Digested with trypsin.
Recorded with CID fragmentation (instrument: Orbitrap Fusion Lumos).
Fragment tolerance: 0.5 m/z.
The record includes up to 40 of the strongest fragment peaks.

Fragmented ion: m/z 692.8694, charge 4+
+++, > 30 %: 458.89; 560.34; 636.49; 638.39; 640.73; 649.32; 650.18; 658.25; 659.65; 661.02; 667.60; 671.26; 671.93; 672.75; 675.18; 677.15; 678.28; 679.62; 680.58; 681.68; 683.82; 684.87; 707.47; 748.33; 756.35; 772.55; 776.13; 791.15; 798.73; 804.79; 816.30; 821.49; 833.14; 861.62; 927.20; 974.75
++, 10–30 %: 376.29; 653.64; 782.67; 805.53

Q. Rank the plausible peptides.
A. [TMT6plex]-ASATFNPELITHILDGSPENTRR - confident

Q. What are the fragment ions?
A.
| m/z | ion |
|---|---|
| 560.34 | b4 |
| 675.18 | y5 |
| 707.47 | b5 |
| 748.33 | y13^2 |
| 756.35 | b12^2 |
| 772.55 | y6 |
| 821.49 | b6 |
| 861.62 | y15^2 |
| 927.20 | b15^2 |
| 974.75 | y17^2 |

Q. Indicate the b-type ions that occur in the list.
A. b4, b5, b6, b12 and b15.

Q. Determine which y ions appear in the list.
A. y5, y6, y13, y15 and y17.

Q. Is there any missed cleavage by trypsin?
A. 1, namely after R22.